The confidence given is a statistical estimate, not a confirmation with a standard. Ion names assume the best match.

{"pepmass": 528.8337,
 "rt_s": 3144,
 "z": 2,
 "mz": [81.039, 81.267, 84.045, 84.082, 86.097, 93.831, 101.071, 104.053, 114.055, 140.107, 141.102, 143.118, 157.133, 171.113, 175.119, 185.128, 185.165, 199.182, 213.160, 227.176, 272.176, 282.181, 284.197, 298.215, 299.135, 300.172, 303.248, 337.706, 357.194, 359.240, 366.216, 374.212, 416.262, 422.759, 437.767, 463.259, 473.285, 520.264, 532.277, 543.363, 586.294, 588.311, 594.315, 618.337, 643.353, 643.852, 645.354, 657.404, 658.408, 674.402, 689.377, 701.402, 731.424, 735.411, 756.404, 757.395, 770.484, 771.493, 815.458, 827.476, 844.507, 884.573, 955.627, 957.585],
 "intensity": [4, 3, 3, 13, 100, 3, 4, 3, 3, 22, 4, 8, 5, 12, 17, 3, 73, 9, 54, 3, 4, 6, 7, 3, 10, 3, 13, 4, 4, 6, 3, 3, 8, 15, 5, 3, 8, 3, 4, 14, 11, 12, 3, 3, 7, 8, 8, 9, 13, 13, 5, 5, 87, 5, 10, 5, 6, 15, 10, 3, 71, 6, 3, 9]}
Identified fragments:
175.119: y1
359.240: y2
543.363: y3
674.402: y4
337.706: y4²⁺
731.424: y5
366.216: y5²⁺
844.507: y6
422.759: y6²⁺
957.585: y7
213.160: b2
827.476: y6-NH3
185.165: a2
143.118: int. LG-CO
171.113: int. LG
199.182: int. LL-CO
227.176: int. LL
284.197: int. LLG
86.097: immonium L/I
104.053: immonium M
Best match: VLLGMK[+56.0262]K[+56.0262]R
Confidence: high, 90%
Not ruled out: nothing close
Modifications: propionylation on K6 and propionylation on K7
Formula: C48H89N13O11S
Calculated mass: 1055.6525 Da
Precursor error: +0.3 ppm
Share of listed intensity explained: 64%
Protein's organism: Homo sapiens

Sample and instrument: The sample material stems from Homo sapiens. Sample details: strain: U2OS; material: cells (histone gel bands from total extract). Digested with trypsin. For these measurements the instrument was Q Exactive HF and fragmentation was done by HCD.